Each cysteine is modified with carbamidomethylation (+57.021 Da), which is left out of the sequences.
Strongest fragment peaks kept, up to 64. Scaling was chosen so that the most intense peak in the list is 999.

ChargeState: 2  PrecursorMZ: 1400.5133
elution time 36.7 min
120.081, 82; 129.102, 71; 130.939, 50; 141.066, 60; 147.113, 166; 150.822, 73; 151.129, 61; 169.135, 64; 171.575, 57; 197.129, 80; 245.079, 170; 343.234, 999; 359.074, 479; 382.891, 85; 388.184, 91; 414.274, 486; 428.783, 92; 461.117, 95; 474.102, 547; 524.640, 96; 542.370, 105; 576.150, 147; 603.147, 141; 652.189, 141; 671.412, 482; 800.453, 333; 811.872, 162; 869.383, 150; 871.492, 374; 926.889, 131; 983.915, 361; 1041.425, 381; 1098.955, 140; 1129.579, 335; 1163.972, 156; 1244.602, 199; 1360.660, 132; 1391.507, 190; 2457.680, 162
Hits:
* EDDDEDDDDDDFDDEEAEEKAPVK, 90%
Elemental formula: C111H158N26O59
Precursor error: -1.5 ppm
Backbone bonds with an ion: 13 of 23
Source protein: Nucleophosmin (NPM1, P06748)
Residues: 170-193
Observed mass: 2799.012 Da
Stretches of unproven order: E1-D2, D3-E5, D8-D13, P22-V23
Assignments:
343.23 y3
414.27 y4
671.41 y6
1041.43 y18^2+
871.49 y8
983.92 y17^2+
1129.58 y10
800.45 y7
1244.60 y11
1391.51 precursor-18^2+
245.08 b2
147.11 y1
1098.96 y19^2+
542.37 y5
461.12 int(DDDD)
120.08 immonium F
197.13 int(PV)
129.10 y1-18
169.14 int(PV-28)

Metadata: The sample comes from Homo sapiens. Precursor fragmentation: HCD.